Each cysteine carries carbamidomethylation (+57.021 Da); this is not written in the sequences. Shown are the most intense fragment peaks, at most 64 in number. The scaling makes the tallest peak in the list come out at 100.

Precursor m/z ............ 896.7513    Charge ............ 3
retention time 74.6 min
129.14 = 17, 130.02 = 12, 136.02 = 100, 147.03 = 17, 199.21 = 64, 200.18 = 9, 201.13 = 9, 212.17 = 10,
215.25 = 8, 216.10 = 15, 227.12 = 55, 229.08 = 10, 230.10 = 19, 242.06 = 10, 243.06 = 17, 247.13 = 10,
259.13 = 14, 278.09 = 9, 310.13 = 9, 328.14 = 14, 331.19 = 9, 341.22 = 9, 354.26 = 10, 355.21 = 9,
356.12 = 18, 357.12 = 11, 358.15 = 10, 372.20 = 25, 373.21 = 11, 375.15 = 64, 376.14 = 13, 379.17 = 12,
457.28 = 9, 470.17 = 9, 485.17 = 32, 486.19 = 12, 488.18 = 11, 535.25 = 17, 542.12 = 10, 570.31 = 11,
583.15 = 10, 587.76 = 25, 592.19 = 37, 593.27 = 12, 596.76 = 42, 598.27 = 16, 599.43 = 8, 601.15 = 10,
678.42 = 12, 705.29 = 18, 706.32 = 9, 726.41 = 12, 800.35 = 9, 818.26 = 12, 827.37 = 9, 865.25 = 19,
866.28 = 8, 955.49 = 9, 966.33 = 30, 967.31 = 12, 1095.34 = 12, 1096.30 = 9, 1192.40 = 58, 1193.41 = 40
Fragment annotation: [(136.02, "Imm-Y"), (147.03, "y1"), (199.21, "a2"), (227.12, "b2"), (278.09, "y2"), (328.14, "a3"), (356.12, "b3"), (375.15, "y3"), (376.14, "y3 isotope"), (485.17, "b4"), (486.19, "b4 isotope"), (535.25, "y4"), (570.31, "a5"), (592.19, "y5"), (593.27, "y5 isotope"), (596.76, "y10(2+)"), (598.27, "b5"), (599.43, "b5 isotope"), (678.42, "y11(2+)"), (705.29, "y6"), (706.32, "y6 isotope"), (726.41, "b6 or y12-18(2+)"), (827.37, "b7"), (865.25, "y7"), (866.28, "y7 isotope"), (955.49, "b8"), (966.33, "y8"), (967.31, "y8 isotope"), (1095.34, "y9"), (1096.30, "y9 isotope"), (1192.40, "y10"), (1193.41, "y10 isotope")]
Top hit: LLEEIQTQYTNYPETCLGCPMK [0.99]
Modified residues: only the fixed ones | Chemical formula: C116H182N28O39S3 | Calculated mass: 2687.2281 Da | Mass error: +1.5 ppm | Matched intensity: 68% | Bonds covered: 17 of 21 | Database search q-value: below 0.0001 | Neutral mass: 2687.232 Da | Order not fixed by the main ion series: Q6-T7, Y9-N11

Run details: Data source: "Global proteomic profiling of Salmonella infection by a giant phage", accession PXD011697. The sample was sourced from Salmonella phage SPN3US. Proteolysis: trypsin. Analysis was carried out on Orbitrap Fusion Lumos. Fragments were measured at unit resolution, so match them within 0.5 m/z.